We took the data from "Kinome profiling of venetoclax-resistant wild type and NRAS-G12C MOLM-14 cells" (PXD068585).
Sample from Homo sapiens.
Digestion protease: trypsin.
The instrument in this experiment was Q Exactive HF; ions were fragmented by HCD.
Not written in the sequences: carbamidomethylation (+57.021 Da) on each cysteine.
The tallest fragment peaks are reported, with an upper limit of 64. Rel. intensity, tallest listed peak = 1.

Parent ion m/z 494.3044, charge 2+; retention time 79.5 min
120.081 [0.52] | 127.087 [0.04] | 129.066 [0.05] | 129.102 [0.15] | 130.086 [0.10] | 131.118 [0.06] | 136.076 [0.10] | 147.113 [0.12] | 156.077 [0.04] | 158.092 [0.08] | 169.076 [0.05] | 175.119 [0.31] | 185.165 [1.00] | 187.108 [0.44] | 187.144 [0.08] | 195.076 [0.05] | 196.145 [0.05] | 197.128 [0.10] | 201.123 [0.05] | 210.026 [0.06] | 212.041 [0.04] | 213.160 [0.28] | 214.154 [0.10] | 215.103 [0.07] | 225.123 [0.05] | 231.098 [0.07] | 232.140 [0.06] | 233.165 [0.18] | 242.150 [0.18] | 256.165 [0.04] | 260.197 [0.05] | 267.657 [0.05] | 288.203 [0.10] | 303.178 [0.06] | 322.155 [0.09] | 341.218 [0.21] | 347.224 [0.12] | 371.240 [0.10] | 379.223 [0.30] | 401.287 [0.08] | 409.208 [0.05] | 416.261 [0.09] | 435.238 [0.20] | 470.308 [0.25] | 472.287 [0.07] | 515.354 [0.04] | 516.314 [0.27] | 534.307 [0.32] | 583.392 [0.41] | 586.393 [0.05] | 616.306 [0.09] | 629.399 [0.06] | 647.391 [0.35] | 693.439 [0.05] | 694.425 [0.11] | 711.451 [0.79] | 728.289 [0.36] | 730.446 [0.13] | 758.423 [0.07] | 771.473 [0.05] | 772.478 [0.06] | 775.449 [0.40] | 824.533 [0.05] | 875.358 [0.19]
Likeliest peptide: VIQIVLM(+15.99)R
Match confidence: 0.99
Modified residues: oxidation on M7 | Elemental formula: C44H82N12O11S | Calculated monoisotopic mass: 986.5947 Da | Precursor mass error: -0.4 ppm | Share of listed intensity explained: 49% | Bond coverage: 6 of 7 | Protein: Protein kinase C delta type (PRKCD, Q05655) | Taxon: Homo sapiens | Neutral mass: 986.594 Da
Assigned peaks: 158.092 is y1-NH3, 175.119 is y1, 185.165 is a2, 213.160 is b2, 267.657 is y4++, 322.155 is y2, 341.218 is b3, 371.240 is y3-CH4SO, 435.238 is y3, 470.308 is y4-CH4SO, 534.307 is y4, 583.392 is y5-CH4SO, 647.391 is y5, 711.451 is y6-CH4SO, 758.423 is y6-NH3, 775.449 is y6, 824.533 is y7-CH4SO